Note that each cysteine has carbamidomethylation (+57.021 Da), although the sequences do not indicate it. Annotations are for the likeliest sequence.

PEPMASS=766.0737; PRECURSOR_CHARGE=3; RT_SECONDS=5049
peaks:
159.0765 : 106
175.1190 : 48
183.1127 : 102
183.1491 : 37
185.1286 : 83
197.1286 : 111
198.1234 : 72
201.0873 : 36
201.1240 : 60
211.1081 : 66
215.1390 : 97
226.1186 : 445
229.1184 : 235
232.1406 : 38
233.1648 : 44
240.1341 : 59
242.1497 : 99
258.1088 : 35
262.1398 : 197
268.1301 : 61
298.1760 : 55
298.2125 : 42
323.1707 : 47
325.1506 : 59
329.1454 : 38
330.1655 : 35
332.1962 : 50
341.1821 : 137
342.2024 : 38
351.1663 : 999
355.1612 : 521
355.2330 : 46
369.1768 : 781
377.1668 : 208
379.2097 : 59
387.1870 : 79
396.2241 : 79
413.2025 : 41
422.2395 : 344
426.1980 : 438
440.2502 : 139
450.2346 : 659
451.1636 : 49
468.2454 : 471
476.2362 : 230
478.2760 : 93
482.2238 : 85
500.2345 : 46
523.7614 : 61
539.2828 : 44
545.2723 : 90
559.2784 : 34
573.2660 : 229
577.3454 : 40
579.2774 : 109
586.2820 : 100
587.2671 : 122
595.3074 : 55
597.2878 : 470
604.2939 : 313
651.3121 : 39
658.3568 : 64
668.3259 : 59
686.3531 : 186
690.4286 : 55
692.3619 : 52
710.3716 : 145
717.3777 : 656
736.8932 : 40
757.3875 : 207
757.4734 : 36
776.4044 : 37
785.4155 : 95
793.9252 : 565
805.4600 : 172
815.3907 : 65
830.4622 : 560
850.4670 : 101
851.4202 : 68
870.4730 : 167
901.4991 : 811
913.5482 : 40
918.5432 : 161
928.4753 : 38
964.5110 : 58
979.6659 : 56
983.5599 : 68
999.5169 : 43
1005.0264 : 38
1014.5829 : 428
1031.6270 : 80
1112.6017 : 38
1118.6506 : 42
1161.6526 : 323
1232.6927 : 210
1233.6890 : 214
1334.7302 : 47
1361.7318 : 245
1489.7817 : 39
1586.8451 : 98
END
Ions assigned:
  262.1398 y2 +DK
  377.1668 y3 +D
  476.2362 y4 +V
  604.2939 y5 +Q
  717.3777 y6 +L
  830.4622 y7 +I
  901.4991 y8 +A
  1014.5829 y9 +L
  1161.6526 y10 +F
  1232.6927 y11 +A
  1361.7318 y12 +E
  1489.7817 y13 +Q
  1586.8451 y14 +P
  793.9252 y14^2
  850.4670 y15^2 +I
  211.1081 b2 +[-17.0265]-QV
  268.1301 b3 +G
  369.1768 b4 +T
  468.2454 b5 +V
  597.2878 b6 +E
  710.3716 b7 +I
  586.2820 y5-H2O
  587.2671 y5-NH3
  785.4155 y14-NH3^2
  351.1663 b4-H2O
  450.2346 b5-H2O
  579.2774 b6-H2O
  692.3619 b7-H2O
  183.1127 a2
  240.1341 a3
  341.1821 a4
  440.2502 a5
  159.0765 int. GT
  185.1286 int. LA
  198.1234 int. PQ-CO
  201.0873 int. EA
  201.1240 int. TV
  226.1186 int. PQ
  229.1184 int. VE
  242.1497 int. LQ
  258.1088 int. QE
  298.2125 int. LAI
  329.1454 int. QEA
  330.1655 int. TVE
  332.1962 int. AFL
  342.2024 int. VEI
  355.1612 int. PQE
  355.2330 int. ILQ
  387.1870 int. GTVE
  426.1980 int. PQEA
  573.2660 int. PQEAF
  686.3531 int. PQEAFL
  1233.6890 y11 isotope
Top candidate: [-17.0265]-QVGTVEIPQEAFLAILQVDDK [firm, 99%]
Modified residues: cyclisation to pyroglutamate on the N-terminus; Formula: C104H166N24O34; Theoretical neutral mass: 2295.1998 Da; Cleavages seen: 18 of 20; From protein: Elongation factor 4 (lepA, Q0K8N0); Protein's organism: Cupriavidus necator; Precursor neutral mass: 2295.199 Da; Order not shown by the fragments: Q1-V2, D20-K21

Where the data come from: Sample from Cupriavidus necator H16. Conditions of this sample: strain: H16 (DSM 428); genome: GCA_000009285.2; material: whole cells; setting: chemostat steady state; medium: minimal medium, ammonium limitation (fructose carbon source); dilution rate: 0.25 per hour. The protein sample was treated with trypsin for digestion. Which instrument and fragmentation? Q Exactive HF and HCD.